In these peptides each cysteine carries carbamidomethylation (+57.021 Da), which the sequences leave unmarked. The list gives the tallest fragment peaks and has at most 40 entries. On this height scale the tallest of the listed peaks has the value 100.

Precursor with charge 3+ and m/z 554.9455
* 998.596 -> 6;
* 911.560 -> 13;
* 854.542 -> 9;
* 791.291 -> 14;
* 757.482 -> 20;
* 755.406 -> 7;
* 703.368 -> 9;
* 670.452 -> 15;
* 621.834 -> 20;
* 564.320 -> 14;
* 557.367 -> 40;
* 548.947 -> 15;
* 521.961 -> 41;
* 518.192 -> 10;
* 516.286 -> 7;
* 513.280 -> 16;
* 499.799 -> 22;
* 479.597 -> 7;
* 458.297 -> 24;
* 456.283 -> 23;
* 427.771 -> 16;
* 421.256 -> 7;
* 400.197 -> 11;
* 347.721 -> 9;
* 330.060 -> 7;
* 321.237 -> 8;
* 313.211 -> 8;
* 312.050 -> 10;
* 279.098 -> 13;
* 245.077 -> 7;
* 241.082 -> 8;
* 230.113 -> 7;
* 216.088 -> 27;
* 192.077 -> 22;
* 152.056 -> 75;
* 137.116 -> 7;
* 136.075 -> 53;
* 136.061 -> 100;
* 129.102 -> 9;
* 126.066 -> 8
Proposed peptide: QEYDESGPSIVHR[Label:13C(6)15N(4)]K[Label:13C(6)15N(2)]
Confidence in the match: very strong, 99%
Elemental formula: C58[13C]12H109N15[15N]6O25; Error: +1.1 ppm; Matched intensity: 50%; Bond coverage: 11 of 13; Neutral mass: 1661.815 Da; Order not shown by the fragments: Q1-E2, R13-K14
Assigned peaks:
* 998.596 -> 6 (y(9));
* 911.560 -> 13 (y(8));
* 854.542 -> 9 (y(7));
* 791.291 -> 14 (b(7)-H2O);
* 757.482 -> 20 (y(6));
* 755.406 -> 7 (?);
* 703.368 -> 9 (y(12)^2);
* 670.452 -> 15 (y(5));
* 621.834 -> 20 (y(11)^2);
* 564.320 -> 14 (y(10)^2);
* 557.367 -> 40 (y(4));
* 548.947 -> 15 (parent-H2O^3);
* 521.961 -> 41 (?);
* 518.192 -> 10 (b(4)-H2O);
* 516.286 -> 7 (?);
* 513.280 -> 16 (?);
* 499.799 -> 22 (y(9)^2);
* 479.597 -> 7 (?);
* 458.297 -> 24 (y(3));
* 456.283 -> 23 (y(8)^2);
* 427.771 -> 16 (y(7)^2);
* 421.256 -> 7 (?);
* 400.197 -> 11 (?);
* 347.721 -> 9 (?);
* 330.060 -> 7 (?);
* 321.237 -> 8 (y(2));
* 313.211 -> 8 (?);
* 312.050 -> 10 (?);
* 279.098 -> 13 (internal YD);
* 245.077 -> 7 (internal DE);
* 241.082 -> 8 (b(2)-NH3);
* 230.113 -> 7 (a(2));
* 216.088 -> 27 (?);
* 192.077 -> 22 (?);
* 152.056 -> 75 (?);
* 137.116 -> 7 (y(1)-H2O);
* 136.075 -> 53 (imm. Y);
* 136.061 -> 100 (?);
* 129.102 -> 9 (?);
* 126.066 -> 8 (?)

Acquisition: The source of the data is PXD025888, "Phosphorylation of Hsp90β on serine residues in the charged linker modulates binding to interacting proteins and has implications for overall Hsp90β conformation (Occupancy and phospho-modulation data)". The biological material was derived from Homo sapiens. Instrument: Orbitrap Fusion.